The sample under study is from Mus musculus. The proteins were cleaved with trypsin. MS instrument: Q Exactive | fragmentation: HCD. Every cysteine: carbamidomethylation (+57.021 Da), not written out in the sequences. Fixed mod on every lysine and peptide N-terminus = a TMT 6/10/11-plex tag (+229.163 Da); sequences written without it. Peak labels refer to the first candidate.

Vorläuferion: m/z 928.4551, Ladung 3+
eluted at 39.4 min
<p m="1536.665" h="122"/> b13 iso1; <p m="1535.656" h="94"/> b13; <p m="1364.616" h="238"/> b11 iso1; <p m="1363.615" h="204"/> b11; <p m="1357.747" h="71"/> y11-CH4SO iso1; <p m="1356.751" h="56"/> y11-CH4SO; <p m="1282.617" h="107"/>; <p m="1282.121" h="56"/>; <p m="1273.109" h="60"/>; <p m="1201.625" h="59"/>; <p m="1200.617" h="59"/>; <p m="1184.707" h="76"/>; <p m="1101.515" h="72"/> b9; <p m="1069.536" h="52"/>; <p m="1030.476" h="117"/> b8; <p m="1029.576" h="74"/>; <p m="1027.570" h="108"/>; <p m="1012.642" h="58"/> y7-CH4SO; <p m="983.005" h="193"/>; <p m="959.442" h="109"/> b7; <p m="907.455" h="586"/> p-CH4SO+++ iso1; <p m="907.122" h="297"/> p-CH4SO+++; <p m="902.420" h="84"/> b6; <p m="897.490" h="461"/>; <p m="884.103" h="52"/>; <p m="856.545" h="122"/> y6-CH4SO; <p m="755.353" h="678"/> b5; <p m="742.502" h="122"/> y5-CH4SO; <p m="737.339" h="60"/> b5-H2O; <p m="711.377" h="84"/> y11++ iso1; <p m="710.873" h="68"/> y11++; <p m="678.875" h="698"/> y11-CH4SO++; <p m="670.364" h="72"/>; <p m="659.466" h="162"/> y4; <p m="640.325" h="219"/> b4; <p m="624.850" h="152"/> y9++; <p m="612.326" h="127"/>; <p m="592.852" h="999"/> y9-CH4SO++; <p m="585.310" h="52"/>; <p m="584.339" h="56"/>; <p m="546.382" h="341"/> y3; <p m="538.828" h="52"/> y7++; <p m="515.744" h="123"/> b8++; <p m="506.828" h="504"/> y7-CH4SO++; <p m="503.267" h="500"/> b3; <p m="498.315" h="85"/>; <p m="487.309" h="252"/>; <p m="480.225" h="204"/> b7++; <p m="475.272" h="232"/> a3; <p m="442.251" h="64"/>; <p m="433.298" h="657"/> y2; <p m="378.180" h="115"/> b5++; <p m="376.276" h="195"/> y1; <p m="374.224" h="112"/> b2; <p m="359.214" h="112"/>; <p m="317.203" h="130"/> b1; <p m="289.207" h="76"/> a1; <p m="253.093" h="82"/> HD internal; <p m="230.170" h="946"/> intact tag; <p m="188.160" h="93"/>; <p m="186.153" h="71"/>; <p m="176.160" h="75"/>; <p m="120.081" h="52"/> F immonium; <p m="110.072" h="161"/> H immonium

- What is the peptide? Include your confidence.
  - SGEHDFGAAFDGDGDRNM[Oxidation]ILGK 0.99